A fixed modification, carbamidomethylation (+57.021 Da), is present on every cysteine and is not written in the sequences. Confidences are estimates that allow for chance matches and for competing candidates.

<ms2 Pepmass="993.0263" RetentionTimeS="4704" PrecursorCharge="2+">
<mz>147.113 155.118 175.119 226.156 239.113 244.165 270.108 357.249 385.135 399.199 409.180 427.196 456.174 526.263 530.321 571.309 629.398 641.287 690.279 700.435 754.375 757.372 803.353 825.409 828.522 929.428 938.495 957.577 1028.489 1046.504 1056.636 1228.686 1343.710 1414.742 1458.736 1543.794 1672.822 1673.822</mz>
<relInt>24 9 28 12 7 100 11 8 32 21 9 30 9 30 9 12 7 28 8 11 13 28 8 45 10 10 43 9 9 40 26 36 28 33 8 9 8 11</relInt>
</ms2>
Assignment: KALEEADGDVEKAVEILR (0.90)
Mods: none; Elemental formula: C85H145N23O31; Share of listed intensity explained: 37%; Bond coverage: 12 of 17; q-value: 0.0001; Protein: Elongation factor Ts (tsf, A0A4Y3QPW3); Location: 25-42; Measured neutral mass: 1984.038 Da; Order taken from the database: K1-L3, G8-D9, E15-L17
Peak assignments:
- y1, 175.119
- y4, 530.321
- b5, 571.309
- y5, 629.398
- y6, 700.435
- b7, 757.372
- y7, 828.522
- b9, 929.428
- y8, 957.577
- b10, 1028.489
- y9, 1056.636
- y11, 1228.686
- y12, 1343.710
- y13, 1414.742
- y14, 1543.794
- y15, 1672.822
- y15 M+1, 1673.822
Likely also present: TSTHVDLALPGDDAYALPK (2+), giving y1 147.113, y2 244.165, y3 357.249, b4 427.196, b5 526.263, b6 641.287, b7 754.375, b8 825.409, b9 938.495, y14 1458.736

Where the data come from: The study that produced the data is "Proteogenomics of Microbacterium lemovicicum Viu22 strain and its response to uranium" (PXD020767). Material from Microbacterium sp. LEw-1055 was analysed. Recorded for this sample: strain: Viu22. For digestion, trypsin was used. Instrument | Q Exactive HF.